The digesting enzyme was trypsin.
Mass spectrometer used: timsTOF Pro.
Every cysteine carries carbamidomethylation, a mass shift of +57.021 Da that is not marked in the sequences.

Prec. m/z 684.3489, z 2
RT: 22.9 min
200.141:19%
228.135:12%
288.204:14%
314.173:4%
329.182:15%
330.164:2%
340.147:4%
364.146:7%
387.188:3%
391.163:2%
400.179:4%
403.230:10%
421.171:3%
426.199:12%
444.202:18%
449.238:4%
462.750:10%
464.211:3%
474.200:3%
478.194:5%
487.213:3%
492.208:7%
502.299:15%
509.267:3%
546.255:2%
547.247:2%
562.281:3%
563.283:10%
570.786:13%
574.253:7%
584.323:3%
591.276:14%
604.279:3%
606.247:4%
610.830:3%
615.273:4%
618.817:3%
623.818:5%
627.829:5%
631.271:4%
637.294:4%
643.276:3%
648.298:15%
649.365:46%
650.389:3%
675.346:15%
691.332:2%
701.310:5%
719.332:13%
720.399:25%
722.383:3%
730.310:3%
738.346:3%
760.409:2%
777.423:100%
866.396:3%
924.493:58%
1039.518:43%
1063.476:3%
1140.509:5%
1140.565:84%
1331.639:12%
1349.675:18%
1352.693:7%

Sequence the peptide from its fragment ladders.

The precursor ion (m/z 684.3489, charge 2+) has a neutral mass of 1366.683 Da.

y series, read from the C-terminus, starting from water plus a proton (19.018):
y2 288.204: +269.186 = a mass that would fit L/I + R
y3 403.230: +115.026 = D
y4 502.299: +99.069 = V
y5 649.365: +147.066 = F
y6 720.399: +71.034 = A
y7 777.423: +57.024 = G
y8 924.493: +147.070 = F
y9 1039.518: +115.025 = D
y10 1140.565: +101.047 = T
Spacing between the final y ion and MH+: 227.13 = a mass that would fit A + R, or L/I + N, or Q + V

Here is the b series, read from the N-terminus and starting from a proton (1.007):
b2 228.135: +227.128 = a mass that would fit A + R, or L/I + N, or Q + V
b3 329.182: +101.047 = T
b4 444.202: +115.020 = D
b5 591.276: +147.074 = F
b6 648.298: +57.022 = G
b7 719.332: +71.034 = A
b8 866.396: +147.064 = F

Combined: [gap 227.128]TDFGAFVD[gap 269.186]. These steps give only the mass of each gap.

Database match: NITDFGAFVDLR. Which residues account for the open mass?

The gap of 227.128 is NI, calculated 227.127.
The gap of 269.186 is LR, calculated 269.185.
Calculated mass 1366.688 Da; observed 1366.683 Da.

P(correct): 0.99
Marked peaks: y2+ at 288.204, y3+ at 403.230, y4+ at 502.299, y5+ at 649.365, y6+ at 720.399, y7+ at 777.423, y8+ at 924.493, y8++ at 462.750, y9+ at 1039.518, y10+ at 1140.565, y10++ at 570.786, b2+ at 228.135, b3+ at 329.182, b4+ at 444.202, b5+ at 591.276, b6+ at 648.298, b7+ at 719.332, b8+ at 866.396, y10-NH3++ at 562.281, y11-NH3++ at 618.817, b4-H2O+ at 426.199, b5-NH3+ at 574.253, b6-NH3+ at 631.271, b10-NH3+ at 1063.476, a2+ at 200.141, a5+ at 563.283, prec-H2O++ at 675.346, internal ITD at 330.164, internal DFGA at 391.163, internal TDFG at 421.171